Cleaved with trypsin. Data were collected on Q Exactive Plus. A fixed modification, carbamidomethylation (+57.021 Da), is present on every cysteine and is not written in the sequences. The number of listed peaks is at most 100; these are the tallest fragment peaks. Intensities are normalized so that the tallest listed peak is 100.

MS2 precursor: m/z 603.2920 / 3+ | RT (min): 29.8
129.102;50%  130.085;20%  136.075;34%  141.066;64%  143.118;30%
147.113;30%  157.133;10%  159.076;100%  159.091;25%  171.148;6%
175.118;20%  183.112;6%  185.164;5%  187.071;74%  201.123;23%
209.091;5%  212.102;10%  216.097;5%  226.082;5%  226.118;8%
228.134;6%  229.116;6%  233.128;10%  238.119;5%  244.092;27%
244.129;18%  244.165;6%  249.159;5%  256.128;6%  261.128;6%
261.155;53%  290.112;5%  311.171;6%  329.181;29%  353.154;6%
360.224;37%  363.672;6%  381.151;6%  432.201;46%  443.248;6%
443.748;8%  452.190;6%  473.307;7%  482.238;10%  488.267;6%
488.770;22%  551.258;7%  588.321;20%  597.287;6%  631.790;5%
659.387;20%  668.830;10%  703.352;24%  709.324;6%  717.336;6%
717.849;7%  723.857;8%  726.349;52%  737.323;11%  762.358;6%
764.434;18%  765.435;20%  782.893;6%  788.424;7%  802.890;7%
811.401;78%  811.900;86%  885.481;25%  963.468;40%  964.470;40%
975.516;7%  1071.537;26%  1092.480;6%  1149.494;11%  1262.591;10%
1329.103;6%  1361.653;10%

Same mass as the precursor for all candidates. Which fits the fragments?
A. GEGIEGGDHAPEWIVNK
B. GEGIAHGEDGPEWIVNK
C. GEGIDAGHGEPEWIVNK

Pick C, GEGIDAGHGEPEWIVNK. A count of matched b and y ions gives 14 for A, 14 for B and 16 for C.

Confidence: high, 99%
Fragment annotation: y1-H2O 129.102; y1-NH3 130.085; y1 147.113; a2 159.076; imm. W 159.091; b2 187.071; int(ID-CO) 201.123; a3 216.097; b3-H2O 226.082; int(ID) 229.116; b3 244.092; y2-NH3 244.129; y2 261.155; y3 360.224; int(DAGH) 381.151; y7++ 443.248; y4 473.307; prec-H2O+++ 597.287; y5 659.387; y12++ 668.830; a8 709.324; y13-H2O++ 717.336; y13++ 726.349; b8 737.323; y14++ 782.893; y6 788.424; y15-NH3++ 802.890; y15++ 811.401; y15++ M+1 811.900; y7 885.481; y9 1071.537